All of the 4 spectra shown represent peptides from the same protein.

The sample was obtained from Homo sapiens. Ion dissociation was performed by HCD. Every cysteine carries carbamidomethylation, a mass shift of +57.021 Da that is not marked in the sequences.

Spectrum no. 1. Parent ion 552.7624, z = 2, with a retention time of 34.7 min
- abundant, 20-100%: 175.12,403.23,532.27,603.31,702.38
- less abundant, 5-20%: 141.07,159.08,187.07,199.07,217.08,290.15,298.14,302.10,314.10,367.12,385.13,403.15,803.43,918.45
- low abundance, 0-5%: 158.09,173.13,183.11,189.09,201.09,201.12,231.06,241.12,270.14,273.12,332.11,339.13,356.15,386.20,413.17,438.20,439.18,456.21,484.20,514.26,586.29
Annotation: 175.12 is y1 +R | 290.15 is y2 +D | 403.23 is y3 +L | 532.27 is y4 +E | 603.31 is y5 +A | 702.38 is y6 +V | 803.43 is y7 +T | 918.45 is y8 +D | 187.07 is b2 +AD | 302.10 is b3 +D | 403.15 is b4 +T | 158.09 is y1-NH3 | 273.12 is y2-NH3 | 386.20 is y3-NH3 | 514.26 is y4-H2O | 586.29 is y5-NH3 | 385.13 is b4-H2O | 484.20 is b5-H2O | 159.08 is a2 | 173.13 is int TV-CO | 183.11 is int TV-H2O | 189.09 is int DT-CO | 199.07 is int DT-H2O | 201.09 is int AE | 201.12 is int TV | 217.08 is int DT | 231.06 is int DD | 314.10 is int DDT-H2O | 332.11 is int DDT
Best candidate: ADDTVAELDR (almost certain, 99%)

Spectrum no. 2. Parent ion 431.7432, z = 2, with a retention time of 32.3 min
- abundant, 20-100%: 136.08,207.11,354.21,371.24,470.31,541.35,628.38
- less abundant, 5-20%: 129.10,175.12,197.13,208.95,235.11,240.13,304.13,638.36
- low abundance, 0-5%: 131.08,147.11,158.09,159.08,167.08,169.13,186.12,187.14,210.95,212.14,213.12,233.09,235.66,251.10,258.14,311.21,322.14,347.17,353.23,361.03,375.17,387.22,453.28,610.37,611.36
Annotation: 175.12 is y1 +R | 371.24 is y3 +PV | 470.31 is y4 +V | 235.66 is y4^2+ | 541.35 is y5 +A | 628.38 is y6 +S | 235.11 is b2 +AY | 322.14 is b3 +S | 158.09 is y1-NH3 | 353.23 is y3-H2O | 354.21 is y3-NH3 | 453.28 is y4-NH3 | 610.37 is y6-H2O | 611.36 is y6-NH3 | 387.22 is y7-H2O^2+ | 304.13 is b3-H2O | 375.17 is b4-H2O | 207.11 is a2 | 131.08 is int SA-CO | 159.08 is int SA | 169.13 is int VP-CO | 197.13 is int VP | 233.09 is int YS-H2O | 240.13 is int SAV-H2O | 251.10 is int YS | 258.14 is int SAV | 136.08 is imm(Y)
Best candidate: AYSAVPVR (almost certain, 99%)

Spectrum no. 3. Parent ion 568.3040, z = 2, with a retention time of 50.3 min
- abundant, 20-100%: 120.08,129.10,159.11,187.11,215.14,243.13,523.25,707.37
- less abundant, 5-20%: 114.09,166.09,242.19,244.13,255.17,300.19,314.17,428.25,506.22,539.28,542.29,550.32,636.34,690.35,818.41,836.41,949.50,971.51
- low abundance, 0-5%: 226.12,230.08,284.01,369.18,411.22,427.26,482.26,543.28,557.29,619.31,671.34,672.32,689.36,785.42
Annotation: 166.09 is y1 +F | 523.25 is y4 +KDN | 636.34 is y5 +L | 707.37 is y6 +A | 836.41 is y7 +E | 949.50 is y8 +I | 187.11 is b2 +SV | 300.19 is b3 +I | 506.22 is y4-NH3 | 619.31 is y5-NH3 | 689.36 is y6-H2O | 690.35 is y6-NH3 | 818.41 is y7-H2O | 411.22 is b4-H2O | 482.26 is b5-H2O | 159.11 is a2 | 215.14 is int IE-CO | 230.08 is int DN | 242.19 is int LK | 243.13 is int IE | 314.17 is int IEA | 427.26 is int IEAL | 428.25 is int ALKD | 120.08 is imm(F)
Best candidate: SVIEALKDNF (almost certain, 99%)

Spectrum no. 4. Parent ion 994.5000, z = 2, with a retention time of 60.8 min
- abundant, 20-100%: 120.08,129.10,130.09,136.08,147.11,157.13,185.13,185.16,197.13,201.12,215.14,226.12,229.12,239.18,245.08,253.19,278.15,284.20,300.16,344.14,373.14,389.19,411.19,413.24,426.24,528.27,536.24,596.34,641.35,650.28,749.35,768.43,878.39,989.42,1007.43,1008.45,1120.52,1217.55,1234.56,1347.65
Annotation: 147.11 is y1 +K | 278.15 is y2 +M | 536.24 is y4 +EE | 650.28 is y5 +N | 749.35 is y6 +V | 878.39 is y7 +E | 1007.43 is y8 +E | 1120.52 is y9 +L | 1234.56 is y10 +N | 1347.65 is y11 +I | 185.13 is b2 +AL | 284.20 is b3 +V | 413.24 is b4 +E | 528.27 is b5 +D | 641.35 is b6 +I | 129.10 is y1-H2O | 130.09 is y1-NH3 | 389.19 is y3-H2O | 989.42 is y8-H2O | 1217.55 is y10-NH3 | 157.13 is a2 | 201.12 is int VE-CO | 229.12 is int VE | 245.08 is int ED | 344.14 is int VED | 373.14 is int NEE
Best candidate: ALVEDIINLEEVNEEMK (almost certain, 99%)

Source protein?
Ribosome-recycling factor, mitochondrial (MRRF, Q96E11).

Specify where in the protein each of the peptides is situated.
AYSAVPVR (46-53), ALVEDIINLEEVNEEMK (77-93), SVIEALKDNF (94-103), ADDTVAELDR (242-251).

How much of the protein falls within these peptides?
Residues covered: 45; residues in the protein: 262; coverage: 17%.